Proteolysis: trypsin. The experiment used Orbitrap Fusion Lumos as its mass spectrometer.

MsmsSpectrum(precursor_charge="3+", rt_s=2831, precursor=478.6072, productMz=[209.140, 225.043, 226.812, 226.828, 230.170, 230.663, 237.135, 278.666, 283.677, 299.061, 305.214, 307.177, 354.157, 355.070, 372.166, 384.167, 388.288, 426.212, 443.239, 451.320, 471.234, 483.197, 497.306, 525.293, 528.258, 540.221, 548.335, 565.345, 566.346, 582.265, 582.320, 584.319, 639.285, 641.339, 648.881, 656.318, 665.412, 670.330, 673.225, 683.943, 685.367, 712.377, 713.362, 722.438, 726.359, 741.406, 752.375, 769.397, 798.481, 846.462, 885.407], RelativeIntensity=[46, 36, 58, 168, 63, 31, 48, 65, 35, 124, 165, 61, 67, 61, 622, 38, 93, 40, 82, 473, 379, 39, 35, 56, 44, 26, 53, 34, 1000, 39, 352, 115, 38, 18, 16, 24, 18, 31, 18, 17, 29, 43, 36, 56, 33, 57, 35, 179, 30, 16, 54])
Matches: {"AYHVLQGVDK[+304.2071]": "99%"}
PTMs: a TMTpro tag on K10
Monoisotopic mass: 1432.7999 Da
Backbone bonds with an ion: 7 of 9
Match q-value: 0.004
Protein match: NADH-quinone oxidoreductase subunit B (nuoB, Q6MIR4)
Residues: 130-139
Taxon: Bdellovibrio bacteriovorus
Measured neutral mass: 1432.800 Da
Peak annotations: y2 at 566.346; b3 at 372.166; y1 at 451.320; b4 at 471.234; b7 at 769.397; intact tag at 305.214; b5 at 584.319; a4 at 443.239; b3-H2O at 354.157; a7 at 741.406; y4 at 722.438; y2-H2O at 548.335; internal HV at 237.135; internal HV-CO at 209.140; b6 at 712.377; y2(2+) at 283.677; b7-NH3 at 752.375; y3 at 665.412